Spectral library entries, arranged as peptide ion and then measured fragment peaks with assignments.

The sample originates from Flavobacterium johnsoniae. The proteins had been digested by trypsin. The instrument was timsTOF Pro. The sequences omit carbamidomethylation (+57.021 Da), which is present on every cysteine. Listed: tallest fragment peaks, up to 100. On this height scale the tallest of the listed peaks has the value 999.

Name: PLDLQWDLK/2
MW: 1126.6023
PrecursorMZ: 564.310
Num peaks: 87
238.084 19
261.201 32
288.154 17
299.140 19
309.106 22
326.172 270 b3
357.179 53 DLQ internal
366.103 24
369.199 23
375.220 66 y3
410.203 21
411.260 35 a4
412.161 34
413.146 18
416.209 26
430.175 49 QWD internal
439.256 65 b4
445.790 27
448.657 13
450.278 22
454.247 58
456.272 20
472.270 17
476.774 25
479.308 65
495.236 25
512.259 26
515.748 38
520.770 37
522.299 11
526.230 19
539.329 16
543.257 105 DLQW internal
555.817 32
561.310 277 y4
567.306 115 b5
571.319 36
598.344 21
610.384 28
628.452 22
639.232 17
641.327 16
643.302 27
656.350 34
658.288 15
671.330 32
676.351 33
683.353 32
685.337 42
689.365 141 y5
692.333 32
699.357 25
702.370 96
728.293 25
737.380 11
739.360 25
755.332 16
763.343 17
771.369 101
781.350 13
802.458 185 y6
805.483 15
815.527 17
816.536 33
831.440 40
840.427 18 a7
852.464 24
857.455 28
860.495 33
868.423 169 b7
871.436 28
882.441 23
890.422 26
899.468 117 y7-H2O
912.438 10
917.476 999 y7
919.608 22
928.512 19
946.494 29
948.478 22
953.495 55
960.513 14
978.954 25
1030.565 373 y8
1031.550 90
1064.576 81
1127.610 843 parent
Certainty: high

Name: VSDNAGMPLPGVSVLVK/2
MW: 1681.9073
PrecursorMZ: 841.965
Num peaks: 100
212.141 21
232.117 16
286.158 17
311.154 19
329.132 18
331.183 18
343.125 15
356.167 21
358.141 48
359.267 52 y3
374.156 32
388.149 209 SDNA internal
399.206 24 GMPL internal
400.261 18
410.127 52
416.182 50 b4
424.181 41
426.152 19
429.144 25
442.198 18
458.138 17
458.332 18 y4
459.223 28 a5
470.189 40 b5-NH3
472.193 29
483.191 41
487.214 141 b5
489.175 55
500.209 90
509.197 21
516.245 37 a6
525.224 59
526.230 167 b6-H2O
527.211 64 b6-NH3
543.223 19
544.238 125 b6
545.375 69 y5
558.196 95
559.188 35
561.211 25
570.830 21
576.210 89
582.258 84
588.251 24
599.277 239
610.239 21
610.349 17
612.251 16
613.232 31
630.252 55
632.362 21
634.875 23
640.240 73
647.285 64 a7
650.387 18
657.269 27 b7-H2O
658.254 410 b7-NH3
675.278 385 b7
697.336 24
700.316 15
727.310 16
737.358 21
741.350 32
742.406 15
763.458 33
771.898 20
780.483 14
786.341 23
798.506 451 y8
835.462 18
838.462 23
844.417 31
855.264 32
857.431 22
862.537 21
868.386 64 b9-NH3
885.416 140 b9
887.416 19
889.332 20
910.607 19
979.366 16
984.501 17
990.620 15 y10-H2O
1008.647 999 y10
1016.580 20
1068.558 15
1083.318 29
1125.575 28
1139.688 52 y11
1166.569 16
1196.708 312 y12
1209.582 15
1221.680 34
1267.763 92 y13
1475.656 47
1560.790 20
1586.743 24
1621.799 25
1665.900 194
1682.908 573 parent
Certainty: high

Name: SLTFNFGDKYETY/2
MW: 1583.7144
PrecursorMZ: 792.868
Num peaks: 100
201.124 134 b2
247.105 91
265.120 95 y2-H2O
302.171 127 b3
346.156 90
386.204 113
391.205 90
394.158 114 y3-H2O
406.172 99
431.228 307 b4-H2O
452.246 144
473.234 89
473.730 125
476.560 99
504.253 123
505.747 109 b9^2
535.232 107
543.237 86
545.281 261 b5-H2O
551.234 150
561.749 123
563.272 90 b5
567.257 424
574.274 142
578.285 162 b10-H2O^2
580.259 150
586.320 97
602.289 160
605.297 92
619.265 321
630.804 106
632.301 95
648.299 105
652.285 92
653.758 113
656.319 121
662.279 153
665.351 101
670.807 139
672.699 101
674.385 120
676.297 91
684.297 107 y11-NH3^2
693.317 130 b6-NH3
695.297 115
703.325 233 y5
710.348 164 b6
718.340 93
731.047 119
731.410 115
736.715 303
741.328 155
764.328 101
775.351 105
782.384 205
784.848 123
785.938 96
806.432 129
818.368 117 y6
840.360 113
846.391 88
854.371 166
861.898 192
875.386 416 y7
876.299 126
881.482 108
885.393 127
890.418 102
902.467 176
905.492 96
918.456 97
932.971 157
956.417 169
974.467 424
975.804 250
996.498 172
997.976 122
1003.451 107
1004.429 266 y8-H2O
1006.012 423
1006.501 999
1010.494 92 b9
1022.449 546 y8
1023.037 90
1024.461 86
1029.500 172
1053.548 102
1056.053 133
1091.506 265
1102.497 161
1104.081 167
1105.024 120
1136.485 451 y9
1144.730 101
1156.511 111 b10-NH3
1184.574 270
1215.530 99
1284.565 268 b11-H2O
1302.615 680 b11
1567.685 290
Certainty: high